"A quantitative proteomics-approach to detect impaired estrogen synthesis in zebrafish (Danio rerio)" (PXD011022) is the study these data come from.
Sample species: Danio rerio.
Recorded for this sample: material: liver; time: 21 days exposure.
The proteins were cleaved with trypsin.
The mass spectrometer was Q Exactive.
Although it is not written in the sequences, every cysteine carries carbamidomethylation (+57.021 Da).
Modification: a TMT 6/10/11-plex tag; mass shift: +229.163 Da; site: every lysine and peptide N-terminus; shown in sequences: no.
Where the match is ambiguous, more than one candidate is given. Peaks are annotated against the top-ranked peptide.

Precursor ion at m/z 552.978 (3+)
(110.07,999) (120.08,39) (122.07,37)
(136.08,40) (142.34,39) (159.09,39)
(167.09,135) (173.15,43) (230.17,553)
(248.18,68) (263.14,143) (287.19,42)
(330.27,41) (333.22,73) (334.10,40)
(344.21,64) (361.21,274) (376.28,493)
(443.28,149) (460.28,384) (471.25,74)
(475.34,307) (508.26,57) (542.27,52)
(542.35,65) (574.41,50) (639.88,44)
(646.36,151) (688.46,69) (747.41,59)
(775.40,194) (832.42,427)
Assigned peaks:
- immonium H, 110.07
- immonium W, 159.09
- tag ion, 230.17
- a1, 333.22
- b1, 361.21
- y1, 376.28
- b2, 460.28
- y2, 475.34
- b7 2+, 542.27
- y3, 574.41
- b3, 646.36
- y4, 688.46
- a4, 747.41
- b4, 775.40
- b5, 832.42
Putative peptide: MVWEGHNVVK (almost certain, 99%)
Mods: only the fixed ones | Residues whose order the peaks leave open: none